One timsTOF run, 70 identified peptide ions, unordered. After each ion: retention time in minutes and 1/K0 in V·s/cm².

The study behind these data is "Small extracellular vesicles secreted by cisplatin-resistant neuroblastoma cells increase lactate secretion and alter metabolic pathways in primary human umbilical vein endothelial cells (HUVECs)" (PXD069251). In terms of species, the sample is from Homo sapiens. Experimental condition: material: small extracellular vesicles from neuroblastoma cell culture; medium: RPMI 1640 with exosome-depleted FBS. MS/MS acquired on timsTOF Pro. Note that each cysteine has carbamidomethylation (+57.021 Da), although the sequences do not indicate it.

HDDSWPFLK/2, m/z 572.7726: 32.1 min, 1/K0 0.882
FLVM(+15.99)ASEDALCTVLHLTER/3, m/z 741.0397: 54.0 min, 1/K0 0.963
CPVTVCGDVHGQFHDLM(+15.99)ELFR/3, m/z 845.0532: 40.8 min, 1/K0 1.025
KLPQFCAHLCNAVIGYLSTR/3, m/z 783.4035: 42.0 min, 1/K0 0.931
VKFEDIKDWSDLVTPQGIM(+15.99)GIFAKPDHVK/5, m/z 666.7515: 48.1 min, 1/K0 0.912
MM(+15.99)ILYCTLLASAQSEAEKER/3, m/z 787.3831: 43.6 min, 1/K0 1.048
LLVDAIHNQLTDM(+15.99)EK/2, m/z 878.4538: 32.5 min, 1/K0 1.112
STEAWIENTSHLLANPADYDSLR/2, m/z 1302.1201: 46.2 min, 1/K0 1.349
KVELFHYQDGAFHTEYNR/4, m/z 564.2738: 25.7 min, 1/K0 0.880
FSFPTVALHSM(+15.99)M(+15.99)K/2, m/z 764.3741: 31.8 min, 1/K0 1.077
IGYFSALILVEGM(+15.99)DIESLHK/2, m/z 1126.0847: 53.8 min, 1/K0 1.341
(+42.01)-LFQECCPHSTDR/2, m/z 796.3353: 22.7 min, 1/K0 1.025
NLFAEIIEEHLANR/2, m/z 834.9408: 46.8 min, 1/K0 1.113
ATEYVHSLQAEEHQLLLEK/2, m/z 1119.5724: 32.3 min, 1/K0 1.278
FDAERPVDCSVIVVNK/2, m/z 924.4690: 28.3 min, 1/K0 1.121
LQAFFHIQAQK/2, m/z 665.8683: 28.1 min, 1/K0 0.953
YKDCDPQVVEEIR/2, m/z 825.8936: 21.4 min, 1/K0 1.035
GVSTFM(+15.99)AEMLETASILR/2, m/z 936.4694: 52.2 min, 1/K0 1.125
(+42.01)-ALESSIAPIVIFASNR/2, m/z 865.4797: 53.4 min, 1/K0 1.198
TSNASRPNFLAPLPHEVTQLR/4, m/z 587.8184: 33.4 min, 1/K0 0.885
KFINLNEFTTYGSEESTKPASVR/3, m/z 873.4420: 32.8 min, 1/K0 1.079
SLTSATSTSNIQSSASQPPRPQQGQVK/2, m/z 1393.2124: 19.3 min, 1/K0 1.302
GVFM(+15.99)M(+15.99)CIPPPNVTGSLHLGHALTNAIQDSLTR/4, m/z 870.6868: 48.1 min, 1/K0 0.915
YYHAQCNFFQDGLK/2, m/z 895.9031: 28.8 min, 1/K0 1.094
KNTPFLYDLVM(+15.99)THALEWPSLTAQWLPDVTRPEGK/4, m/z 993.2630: 56.7 min, 1/K0 1.101
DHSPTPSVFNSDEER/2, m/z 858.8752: 19.8 min, 1/K0 1.044
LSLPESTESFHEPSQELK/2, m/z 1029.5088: 30.7 min, 1/K0 1.187
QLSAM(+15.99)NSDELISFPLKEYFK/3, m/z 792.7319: 47.7 min, 1/K0 1.018
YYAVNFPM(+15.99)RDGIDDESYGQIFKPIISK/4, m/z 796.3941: 43.8 min, 1/K0 0.992
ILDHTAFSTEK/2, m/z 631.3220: 17.9 min, 1/K0 0.935
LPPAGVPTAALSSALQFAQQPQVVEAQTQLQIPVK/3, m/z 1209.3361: 57.3 min, 1/K0 1.192
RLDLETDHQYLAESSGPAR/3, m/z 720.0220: 23.4 min, 1/K0 0.898
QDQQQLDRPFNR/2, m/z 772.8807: 15.3 min, 1/K0 1.000
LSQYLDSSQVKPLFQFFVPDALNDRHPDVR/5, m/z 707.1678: 48.9 min, 1/K0 0.963
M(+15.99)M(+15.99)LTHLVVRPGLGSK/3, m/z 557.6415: 20.6 min, 1/K0 0.814
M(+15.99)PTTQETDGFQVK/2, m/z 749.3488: 18.9 min, 1/K0 0.998
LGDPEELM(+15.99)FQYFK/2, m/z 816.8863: 41.8 min, 1/K0 1.035
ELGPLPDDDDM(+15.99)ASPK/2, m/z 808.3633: 25.4 min, 1/K0 1.082
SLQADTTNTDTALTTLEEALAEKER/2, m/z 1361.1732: 46.4 min, 1/K0 1.361
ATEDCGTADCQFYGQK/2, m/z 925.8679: 17.6 min, 1/K0 1.063
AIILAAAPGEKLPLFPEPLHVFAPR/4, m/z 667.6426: 51.1 min, 1/K0 1.006
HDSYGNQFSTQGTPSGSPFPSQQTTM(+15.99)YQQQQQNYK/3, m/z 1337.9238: 27.5 min, 1/K0 1.087
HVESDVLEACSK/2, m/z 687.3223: 14.5 min, 1/K0 0.940
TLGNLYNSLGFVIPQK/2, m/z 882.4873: 49.1 min, 1/K0 1.106
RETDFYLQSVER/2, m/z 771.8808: 25.3 min, 1/K0 1.007
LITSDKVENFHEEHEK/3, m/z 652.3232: 13.6 min, 1/K0 0.890
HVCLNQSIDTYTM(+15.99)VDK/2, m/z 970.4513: 25.8 min, 1/K0 1.134
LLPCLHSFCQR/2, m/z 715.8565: 27.9 min, 1/K0 0.998
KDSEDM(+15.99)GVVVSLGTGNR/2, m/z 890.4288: 21.4 min, 1/K0 1.058
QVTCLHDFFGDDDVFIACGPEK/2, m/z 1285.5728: 44.9 min, 1/K0 1.282
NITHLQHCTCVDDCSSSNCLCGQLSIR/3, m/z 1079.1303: 26.3 min, 1/K0 1.025
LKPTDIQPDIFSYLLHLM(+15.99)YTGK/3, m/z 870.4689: 54.8 min, 1/K0 0.964
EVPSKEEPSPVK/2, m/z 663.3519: 10.7 min, 1/K0 0.932
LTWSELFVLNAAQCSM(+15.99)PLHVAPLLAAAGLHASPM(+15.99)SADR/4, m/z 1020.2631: 56.8 min, 1/K0 1.189
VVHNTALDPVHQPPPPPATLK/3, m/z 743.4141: 23.0 min, 1/K0 1.040
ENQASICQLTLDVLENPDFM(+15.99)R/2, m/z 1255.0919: 53.3 min, 1/K0 1.299
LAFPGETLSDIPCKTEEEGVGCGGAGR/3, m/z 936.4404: 36.4 min, 1/K0 1.004
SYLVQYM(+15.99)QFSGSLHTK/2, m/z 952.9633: 31.2 min, 1/K0 1.165
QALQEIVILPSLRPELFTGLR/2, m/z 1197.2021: 54.8 min, 1/K0 1.278
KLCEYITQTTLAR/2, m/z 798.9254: 25.3 min, 1/K0 1.060
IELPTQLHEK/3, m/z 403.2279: 22.5 min, 1/K0 0.730
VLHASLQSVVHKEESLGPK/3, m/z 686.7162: 23.3 min, 1/K0 0.931
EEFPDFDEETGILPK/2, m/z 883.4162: 44.1 min, 1/K0 1.074
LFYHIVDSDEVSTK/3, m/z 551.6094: 28.5 min, 1/K0 0.796
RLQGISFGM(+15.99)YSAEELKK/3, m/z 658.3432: 27.4 min, 1/K0 0.901
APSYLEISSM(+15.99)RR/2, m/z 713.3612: 19.4 min, 1/K0 1.003
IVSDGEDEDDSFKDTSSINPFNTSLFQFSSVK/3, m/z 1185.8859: 51.7 min, 1/K0 1.076
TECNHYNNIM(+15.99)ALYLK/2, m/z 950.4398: 27.6 min, 1/K0 1.131
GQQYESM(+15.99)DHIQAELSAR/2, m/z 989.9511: 20.1 min, 1/K0 1.133
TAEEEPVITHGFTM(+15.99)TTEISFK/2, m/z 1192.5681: 35.8 min, 1/K0 1.272